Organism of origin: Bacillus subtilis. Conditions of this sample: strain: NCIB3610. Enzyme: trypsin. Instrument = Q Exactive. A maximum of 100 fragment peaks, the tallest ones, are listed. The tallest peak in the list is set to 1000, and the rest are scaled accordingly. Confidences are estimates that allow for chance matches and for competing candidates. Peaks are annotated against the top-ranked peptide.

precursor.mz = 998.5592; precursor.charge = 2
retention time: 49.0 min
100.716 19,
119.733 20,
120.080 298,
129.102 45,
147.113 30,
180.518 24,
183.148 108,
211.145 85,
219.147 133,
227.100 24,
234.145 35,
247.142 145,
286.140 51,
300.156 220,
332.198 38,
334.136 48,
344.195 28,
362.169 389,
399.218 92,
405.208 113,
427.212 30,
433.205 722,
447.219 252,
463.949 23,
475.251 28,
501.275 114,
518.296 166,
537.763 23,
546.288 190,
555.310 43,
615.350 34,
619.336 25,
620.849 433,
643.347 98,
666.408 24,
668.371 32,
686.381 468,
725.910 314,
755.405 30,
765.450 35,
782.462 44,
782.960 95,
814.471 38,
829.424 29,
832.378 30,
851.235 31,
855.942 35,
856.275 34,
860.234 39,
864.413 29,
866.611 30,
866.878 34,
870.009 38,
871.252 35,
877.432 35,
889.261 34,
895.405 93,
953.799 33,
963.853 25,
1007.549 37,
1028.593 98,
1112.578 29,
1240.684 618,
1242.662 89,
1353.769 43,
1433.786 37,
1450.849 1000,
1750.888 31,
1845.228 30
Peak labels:
147.113	y1 +K
234.145	y2 +S
686.381	y6
814.471	y7 +K
1028.593	y9 +TL
1240.684	y11 +PD
620.849	y11++
1353.769	y12 +I
1450.849	y13 +P
725.910	y13++
782.462	y14++ +L
247.142	b2 +FV
362.169	b3 +D
433.205	b4 +A
546.288	b5 +L
643.347	b6 +P
129.102	y1-H2O
344.195	y3-H2O
668.371	y6-H2O
1433.786	y13-NH3
219.147	a2
405.208	a4
518.296	a5
615.350	a6
183.148	internal-LP-CO
211.145	internal-LP
286.140	internal-VDA
300.156	internal-DAL
555.310	internal-PDTLK
120.080	imm. F
Sequence: FVDALPIPDTLKPVQQSK
How sure: secure, 99%
Mods: none; Formula: C92H150N22O27; Theoretical neutral mass: 1995.1041 Da; Error: -0.1 ppm; Bond coverage: 11 of 17; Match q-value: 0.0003; Source protein: Laccase (cotA, P07788); Neutral mass: 1995.104 Da; Order not shown by the fragments: F1-V2, P8-D9, T10-L11, P13-Q16